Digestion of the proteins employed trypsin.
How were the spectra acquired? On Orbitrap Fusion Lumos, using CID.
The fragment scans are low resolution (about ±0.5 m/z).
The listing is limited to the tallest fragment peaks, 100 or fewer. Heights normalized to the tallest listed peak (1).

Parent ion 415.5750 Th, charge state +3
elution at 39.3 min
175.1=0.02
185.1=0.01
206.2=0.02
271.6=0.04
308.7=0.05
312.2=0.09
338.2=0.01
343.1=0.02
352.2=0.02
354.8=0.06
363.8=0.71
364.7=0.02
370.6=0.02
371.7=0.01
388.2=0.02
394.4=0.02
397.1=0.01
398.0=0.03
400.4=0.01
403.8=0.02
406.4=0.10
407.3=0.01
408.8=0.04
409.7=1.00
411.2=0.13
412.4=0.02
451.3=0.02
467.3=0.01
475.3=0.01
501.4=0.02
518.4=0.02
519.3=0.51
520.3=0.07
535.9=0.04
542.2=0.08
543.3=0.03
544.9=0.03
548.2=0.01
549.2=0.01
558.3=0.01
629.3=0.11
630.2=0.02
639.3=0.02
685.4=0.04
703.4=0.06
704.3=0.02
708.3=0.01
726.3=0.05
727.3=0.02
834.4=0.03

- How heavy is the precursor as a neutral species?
  Using (m/z − 1.00728) × 3, the mass is 1243.703 Da.

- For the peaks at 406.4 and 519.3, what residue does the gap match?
  Observed 112.9, residue mass 113.1, matched to leucine or isoleucine (L/I).

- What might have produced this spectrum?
  [TMTpro]-TLPSMVHR
Chance of being right: 99%

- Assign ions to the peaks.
  175.1 y1, 271.6 y4++, 312.2 y2, 352.2 b4++, 354.8 y6-H2O++, 363.8 y6++, 406.4 b1, 407.3 b1 isotope, 409.7 precursor-H2O+++, 411.2 y3, 412.4 y3 isotope, 501.4 b2-H2O, 519.3 b2, 520.3 b2 isotope, 535.9 b7++, 542.2 y4, 543.3 y4 isotope, 629.3 y5, 630.2 y5 isotope, 685.4 b4-H2O, 703.4 b4, 704.3 b4 isotope, 726.3 y6, 727.3 y6 isotope, 834.4 b5

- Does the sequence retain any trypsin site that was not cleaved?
  Missed sites: 0.

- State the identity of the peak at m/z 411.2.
  That's y3 at m/z 411.2, in other words the last 3 residues (VHR), charge 1+.

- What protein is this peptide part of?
  ADP-ribosylation factor GTPase-activating protein 1 (ARFGAP1, Q8N6T3), residues 141 to 148.